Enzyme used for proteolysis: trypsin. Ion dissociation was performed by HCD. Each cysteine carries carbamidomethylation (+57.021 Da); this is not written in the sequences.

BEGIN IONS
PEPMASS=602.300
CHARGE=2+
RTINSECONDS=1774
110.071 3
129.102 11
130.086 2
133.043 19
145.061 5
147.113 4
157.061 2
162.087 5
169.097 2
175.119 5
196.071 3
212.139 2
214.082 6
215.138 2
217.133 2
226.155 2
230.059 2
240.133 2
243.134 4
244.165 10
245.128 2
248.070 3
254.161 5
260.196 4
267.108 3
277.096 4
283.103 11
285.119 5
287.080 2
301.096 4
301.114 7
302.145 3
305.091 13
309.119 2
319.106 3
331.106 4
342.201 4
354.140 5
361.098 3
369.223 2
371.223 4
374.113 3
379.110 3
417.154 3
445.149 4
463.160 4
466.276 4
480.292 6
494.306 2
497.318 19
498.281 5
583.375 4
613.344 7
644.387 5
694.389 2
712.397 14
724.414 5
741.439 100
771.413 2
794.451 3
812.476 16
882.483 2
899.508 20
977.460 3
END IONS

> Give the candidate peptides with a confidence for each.
SGCSAPFPRPK - 99%

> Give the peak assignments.
129.102	y1-H2O
130.086	y1-NH3
133.043	immonium C(cam)
145.061	b2
147.113	y1
169.097	int AP
217.133	int PF-CO
226.155	y2-H2O
230.059	int CS-H2O
244.165	y2
245.128	int PF
248.070	int CS
254.161	int PR
277.096	a3
287.080	b3-H2O
301.096	int CSA-H2O
305.091	b3
319.106	int CSA
371.223	y6 2+
374.113	b4-H2O
445.149	b5-H2O
463.160	b5
480.292	y4-NH3
497.318	y4
498.281	int PFPR
644.387	y5
724.414	y6-NH3
741.439	y6
812.476	y7
882.483	y8-NH3
899.508	y8

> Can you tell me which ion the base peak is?
At m/z 741.439 the ion is y6, which denotes the last 6 residues (PFPRPK), charge 1+.

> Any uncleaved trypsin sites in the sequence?
The peptide contains none.

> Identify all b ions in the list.
b2, b3 and b5.

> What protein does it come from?
Junctional cadherin 5-associated protein (JCAD, Q9P266), residues 278 to 288.